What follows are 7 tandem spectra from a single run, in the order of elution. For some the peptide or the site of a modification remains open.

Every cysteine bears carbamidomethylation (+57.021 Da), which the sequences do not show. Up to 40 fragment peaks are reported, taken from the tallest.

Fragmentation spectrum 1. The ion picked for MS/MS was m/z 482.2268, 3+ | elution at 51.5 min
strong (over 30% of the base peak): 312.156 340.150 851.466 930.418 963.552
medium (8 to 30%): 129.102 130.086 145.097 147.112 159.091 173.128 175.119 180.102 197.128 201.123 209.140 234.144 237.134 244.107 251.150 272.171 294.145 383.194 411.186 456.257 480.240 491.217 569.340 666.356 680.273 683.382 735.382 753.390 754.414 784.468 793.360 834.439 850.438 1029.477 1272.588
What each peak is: {"y(1) +K": 147.11, "y(2) +S": 234.14, "y(6)": 680.27, "y(7) +I": 793.36, "y(8) +H": 930.42, "y(9) +V": 1029.48, "y(11) +GW": 1272.59, "y(1)-H2O": 129.10, "y(1)-NH3": 130.09, "b(8)-H2O": 834.44, "a(2)": 145.10, "W immonium": 159.09}
Interpretation: ATGWVHISDEDSK [confident]
Molecular formula: C62H93N17O23
Observed mass: 1443.659 Da

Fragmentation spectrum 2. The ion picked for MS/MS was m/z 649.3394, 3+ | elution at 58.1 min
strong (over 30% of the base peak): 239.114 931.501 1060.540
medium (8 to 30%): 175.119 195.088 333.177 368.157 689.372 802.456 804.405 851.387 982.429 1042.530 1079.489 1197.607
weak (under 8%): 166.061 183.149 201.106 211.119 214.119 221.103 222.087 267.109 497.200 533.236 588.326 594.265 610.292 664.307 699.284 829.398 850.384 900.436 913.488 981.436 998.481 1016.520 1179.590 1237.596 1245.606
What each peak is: {"y(1) +R": 175.12, "y(6)": 594.27, "y(8) +PI": 804.41, "y(10) +GH": 998.48, "b(2) +VN": 214.12, "b(10)-NH3": 931.50}
Interpretation: VNIHGGAVSLGHPIGMSGSR [probable]
Molecular formula: C82H136N28O25S
Observed mass: 1944.996 Da
Further peaks fit a co-eluting peptide: THEELTQWVR, 2+, precursor 649.83. Ions: b(2) 239.11, b(3) 368.16, b(4) 497.20, y(4) 588.33, y(5) 689.37, y(6) 802.46, y(8) 1060.54, y(9) 1197.61

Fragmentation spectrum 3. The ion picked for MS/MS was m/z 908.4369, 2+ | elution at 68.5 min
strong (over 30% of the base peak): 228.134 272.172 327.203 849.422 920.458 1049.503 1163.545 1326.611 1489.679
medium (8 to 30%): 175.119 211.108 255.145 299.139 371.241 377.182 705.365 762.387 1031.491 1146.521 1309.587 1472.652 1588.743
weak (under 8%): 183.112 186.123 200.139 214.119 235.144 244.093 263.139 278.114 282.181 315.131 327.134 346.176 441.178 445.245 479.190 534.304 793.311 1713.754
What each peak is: {"y(1) +R": 175.12, "y(2) +P": 272.17, "y(3) +V": 371.24, "y(4) +Y": 534.30, "y(6) +GN": 705.37, "y(7) +G": 762.39, "y(8) +S": 849.42, "y(9) +A": 920.46, "y(10) +E": 1049.50, "y(11) +N": 1163.55, "y(12) +Y": 1326.61, "y(13) +Y": 1489.68, "y(14) +V": 1588.74, "b(2) +IN": 228.13, "b(3) +V": 327.20, "y(2)-NH3": 255.15, "y(10)-H2O": 1031.49, "y(11)-NH3": 1146.52, "y(12)-NH3": 1309.59, "y(13)-NH3": 1472.65, "b(2)-NH3": 211.11, "a(2)": 200.14, "int. NV-CO": 186.12, "int. NV": 214.12, "int. VY-CO": 235.14, "int. NE": 244.09, "int. VY": 263.14, "int. YN": 278.11, "int. YY-CO": 299.14, "int. NEA": 315.13, "int. YY": 327.13, "int. NVY": 377.18, "int. YYN": 441.18}
Interpretation: INVYYNEASGGNYVPR [confident]
Molecular formula: C81H118N22O26
Observed mass: 1814.859 Da

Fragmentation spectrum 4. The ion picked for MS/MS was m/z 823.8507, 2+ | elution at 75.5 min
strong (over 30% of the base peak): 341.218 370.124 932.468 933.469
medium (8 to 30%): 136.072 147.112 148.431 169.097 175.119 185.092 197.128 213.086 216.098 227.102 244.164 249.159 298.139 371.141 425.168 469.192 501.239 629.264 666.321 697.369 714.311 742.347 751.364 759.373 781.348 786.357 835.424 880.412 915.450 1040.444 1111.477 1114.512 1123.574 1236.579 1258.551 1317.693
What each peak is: {"y(1) +R": 175.12, "y(5)": 666.32, "y(6) +D": 781.35, "y(7) +V": 880.41, "y(8) +C": 1040.44, "y(9) +A": 1111.48, "y(10) +F": 1258.55, "b(3)-H2O": 371.14}
Interpretation: EVCFACVDSQEFR [confident]
Molecular formula: C69H103N19O24S2
Observed mass: 1645.687 Da

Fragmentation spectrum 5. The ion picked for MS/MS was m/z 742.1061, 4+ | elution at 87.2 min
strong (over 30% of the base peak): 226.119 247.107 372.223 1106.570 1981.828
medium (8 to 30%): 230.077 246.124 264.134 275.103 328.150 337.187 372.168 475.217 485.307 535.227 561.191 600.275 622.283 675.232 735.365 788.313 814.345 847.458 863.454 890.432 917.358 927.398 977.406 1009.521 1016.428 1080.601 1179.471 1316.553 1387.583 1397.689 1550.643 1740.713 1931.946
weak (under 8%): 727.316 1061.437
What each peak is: {"y(3) +PQK": 372.22, "y(4) +I": 485.31, "y(8)": 1009.52, "y(9) +P": 1106.57, "y(15)": 1931.95, "b(2)-NH3": 275.10, "b(5)-H2O": 561.19, "b(6)-H2O": 675.23, "b(7)-H2O": 788.31, "b(8)-H2O": 917.36, "b(9)-H2O": 1016.43, "b(10)-H2O": 1179.47, "b(11)-H2O": 1316.55, "b(12)-H2O": 1387.58, "b(13)-H2O": 1550.64, "a(2)": 264.13, "int. YHAY": 535.23, "int. PTEFF": 622.28, "int. PTEFFI": 735.37}
Interpretation: QYGDDNIEVYHAYYKPTEFFIPQK [possible]
Observed mass: 2964.395 Da

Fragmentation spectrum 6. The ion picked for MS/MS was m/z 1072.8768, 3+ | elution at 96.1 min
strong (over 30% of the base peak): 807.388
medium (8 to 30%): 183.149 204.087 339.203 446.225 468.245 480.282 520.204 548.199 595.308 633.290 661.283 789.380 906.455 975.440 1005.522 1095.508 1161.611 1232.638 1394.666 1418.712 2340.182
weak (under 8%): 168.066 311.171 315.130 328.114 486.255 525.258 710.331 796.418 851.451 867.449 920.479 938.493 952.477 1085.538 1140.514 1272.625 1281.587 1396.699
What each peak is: {"y(4)": 480.28, "y(5) +D": 595.31, "y(6) +D": 710.33, "y(7) +P": 807.39, "y(8) +V": 906.46, "y(9) +V": 1005.52, "y(11) +GV": 1161.61, "y(12) +A": 1232.64, "y(14) +GE": 1418.71, "b(4)": 486.26, "b(7) +PNV": 796.42, "b(8) +A": 867.45, "b(9) +A": 938.49, "y(7)-H2O": 789.38, "b(4)-H2O": 468.25, "b(9)-H2O": 920.48, "b(13)-CH4SO": 1396.70, "int. PNV": 311.17, "int. QGE": 315.13, "int. PDD": 328.11, "int. PIQ": 339.20, "int. PDDGY": 548.20, "int. PDDGYL": 661.28}
Interpretation: ELKDPNVAAFM[Oxidation]VEPIQGEAGVVVPDDGYLK [probable]
Molecular formula: C144H226N34O47S
Observed mass: 3215.609 Da

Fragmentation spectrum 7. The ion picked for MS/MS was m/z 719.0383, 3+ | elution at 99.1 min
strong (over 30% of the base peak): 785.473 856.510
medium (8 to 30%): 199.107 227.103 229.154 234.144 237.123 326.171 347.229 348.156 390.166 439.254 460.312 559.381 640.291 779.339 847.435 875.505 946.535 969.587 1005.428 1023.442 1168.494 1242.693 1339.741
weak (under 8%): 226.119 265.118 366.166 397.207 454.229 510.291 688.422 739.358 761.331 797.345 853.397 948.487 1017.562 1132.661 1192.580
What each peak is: {"y(2) +SK": 234.14, "y(3) +L": 347.23, "y(4) +I": 460.31, "y(5) +V": 559.38, "y(6) +E": 688.42, "y(7) +P": 785.47, "y(8) +A": 856.51, "y(9) +L": 969.59, "y(10) +Y": 1132.66, "b(2) +TY": 265.12, "b(3) +T": 366.17, "b(7)": 797.35, "b(9) +PE": 1023.44, "b(3)-H2O": 348.16, "b(7)-H2O": 779.34, "b(9)-H2O": 1005.43, "b(10)-H2O": 1168.49, "a(2)": 237.12, "int. TP": 199.11, "int. PE": 227.10, "int. PEV": 326.17, "int. PEY": 390.17, "int. APEV": 397.21, "int. PEVI": 439.25}
Interpretation: TYTLCGTPEYLAPEVILSK [confident]
Molecular formula: C98H155N21O31S
Observed mass: 2154.093 Da

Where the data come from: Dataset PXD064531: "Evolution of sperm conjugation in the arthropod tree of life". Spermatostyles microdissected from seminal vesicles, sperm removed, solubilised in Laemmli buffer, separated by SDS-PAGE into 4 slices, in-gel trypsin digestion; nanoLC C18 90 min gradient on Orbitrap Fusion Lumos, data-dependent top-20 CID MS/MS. Sample details: organism: Cuerna striata; material: spermatostyles (pooled from several males); extract: SDS-PAGE gel slice, in-gel tryptic digest; fraction: gel slice 2. Proteolysis: trypsin. Analysis was carried out on Orbitrap Fusion Lumos.